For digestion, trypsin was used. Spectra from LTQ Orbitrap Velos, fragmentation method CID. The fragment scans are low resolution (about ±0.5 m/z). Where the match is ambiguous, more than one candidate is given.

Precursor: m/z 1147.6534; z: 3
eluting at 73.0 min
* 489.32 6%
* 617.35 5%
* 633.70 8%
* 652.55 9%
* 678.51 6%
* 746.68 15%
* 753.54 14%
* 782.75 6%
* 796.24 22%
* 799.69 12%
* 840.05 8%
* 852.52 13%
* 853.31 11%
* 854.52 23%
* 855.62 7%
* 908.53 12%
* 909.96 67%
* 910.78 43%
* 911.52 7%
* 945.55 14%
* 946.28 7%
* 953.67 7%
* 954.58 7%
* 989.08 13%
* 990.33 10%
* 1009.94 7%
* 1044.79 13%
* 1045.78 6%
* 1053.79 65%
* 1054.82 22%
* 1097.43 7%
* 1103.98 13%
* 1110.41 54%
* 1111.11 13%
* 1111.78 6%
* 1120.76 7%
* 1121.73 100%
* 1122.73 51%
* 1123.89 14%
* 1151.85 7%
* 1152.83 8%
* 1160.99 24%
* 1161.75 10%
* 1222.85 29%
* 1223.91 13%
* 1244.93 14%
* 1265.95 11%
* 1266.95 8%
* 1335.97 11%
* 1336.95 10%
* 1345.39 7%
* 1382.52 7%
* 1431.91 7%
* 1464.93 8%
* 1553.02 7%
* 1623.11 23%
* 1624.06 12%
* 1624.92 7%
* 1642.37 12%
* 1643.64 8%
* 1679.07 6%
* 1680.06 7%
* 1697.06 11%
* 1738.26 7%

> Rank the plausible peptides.
  [+229.1629]-TFTVTEK[+229.1629]PEVIDASELTPAVTTYK[+229.1629]L (0.99)

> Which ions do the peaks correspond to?
y2+ at 489.32 | y3+ at 652.55 | y4+ at 753.54 | y5+ at 854.52 | y6+ at 953.67 | y8+ at 1121.73 | y9+ at 1222.85 | y11+ at 1464.93 | y13+ at 1623.11 | y21++ at 1382.52 | y22++ at 1431.91 | b4+ at 678.51 | b6+ at 908.53 | b7+ at 1265.95 | b7++ at 633.70 | b9++ at 746.68 | b10++ at 796.24 | b11++ at 852.52 | b12++ at 909.96 | b13++ at 945.55 | b14++ at 989.08 | b15++ at 1053.79 | b16++ at 1110.41 | b17++ at 1160.99 | b19++ at 1244.93 | b15-H2O++ at 1044.79 | b17-H2O++ at 1151.85 | y10+ or b21-H2O++ at 1335.97 | y5+ isotope at 855.62 | y8+ isotope at 1122.73 | y9+ isotope at 1223.91 | b7+ isotope at 1266.95 | y13+ isotope at 1624.06

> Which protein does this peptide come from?
Immunoglobulin G-binding protein G (spg, P06654, Streptococcus sp.), residues 277 to 301.

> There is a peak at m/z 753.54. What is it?
The peak at m/z 753.54 is the ion y4+, which here means the last 4 residues (TYKL), charge 1+.

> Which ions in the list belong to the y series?
y2, y3, y4, y5, y6, y8, y9, y11, y13, y21 and y22.